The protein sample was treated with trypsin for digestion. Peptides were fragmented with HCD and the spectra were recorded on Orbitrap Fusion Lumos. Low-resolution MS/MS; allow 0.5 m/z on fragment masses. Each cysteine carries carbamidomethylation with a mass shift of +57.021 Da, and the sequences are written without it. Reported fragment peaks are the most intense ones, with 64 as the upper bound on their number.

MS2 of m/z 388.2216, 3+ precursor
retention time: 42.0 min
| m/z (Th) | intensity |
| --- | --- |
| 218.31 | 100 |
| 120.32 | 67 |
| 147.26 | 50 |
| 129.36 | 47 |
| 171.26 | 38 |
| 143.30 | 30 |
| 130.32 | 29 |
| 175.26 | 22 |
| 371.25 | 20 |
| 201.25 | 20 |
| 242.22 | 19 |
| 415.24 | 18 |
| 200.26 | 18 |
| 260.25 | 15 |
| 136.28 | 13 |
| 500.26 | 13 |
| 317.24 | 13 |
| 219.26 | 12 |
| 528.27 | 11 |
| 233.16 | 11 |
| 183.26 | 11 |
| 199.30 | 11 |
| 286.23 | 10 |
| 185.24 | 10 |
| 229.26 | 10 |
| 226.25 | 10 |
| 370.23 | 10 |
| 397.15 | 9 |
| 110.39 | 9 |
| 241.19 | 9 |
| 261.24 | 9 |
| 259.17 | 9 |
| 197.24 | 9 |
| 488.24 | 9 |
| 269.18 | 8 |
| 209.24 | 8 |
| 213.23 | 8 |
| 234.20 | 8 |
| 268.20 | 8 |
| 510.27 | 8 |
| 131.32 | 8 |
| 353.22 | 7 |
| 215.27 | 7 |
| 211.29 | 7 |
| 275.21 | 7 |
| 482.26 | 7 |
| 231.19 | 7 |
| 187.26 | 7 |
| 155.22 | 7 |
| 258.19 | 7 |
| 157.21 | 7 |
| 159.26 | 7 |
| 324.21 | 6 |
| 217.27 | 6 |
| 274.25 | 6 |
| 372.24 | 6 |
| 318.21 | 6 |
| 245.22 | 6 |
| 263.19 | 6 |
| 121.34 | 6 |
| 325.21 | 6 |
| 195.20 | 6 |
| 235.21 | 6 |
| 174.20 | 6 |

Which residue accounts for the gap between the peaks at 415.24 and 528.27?
For a gap of 113.03, the match is leucine or isoleucine (L/I), with residue mass 113.08.

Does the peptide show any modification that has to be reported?
No, none.

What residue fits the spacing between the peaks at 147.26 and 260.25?
Difference 112.99, in line with leucine or isoleucine (L/I) (residue mass 113.08).

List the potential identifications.
ERELFDLIK (99%)

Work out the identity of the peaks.
120.32: imm. F, 147.26: y1, 242.22: y2-H2O, 258.19: a2, 260.25: y2, 268.20: b2-H2O, 269.18: b2-NH3, 286.23: b2, 415.24: b3, 510.27: b4-H2O, 528.27: b4

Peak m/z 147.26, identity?
The peak at m/z 147.26 belongs to y1, i.e. the last residue (K), charge 1+.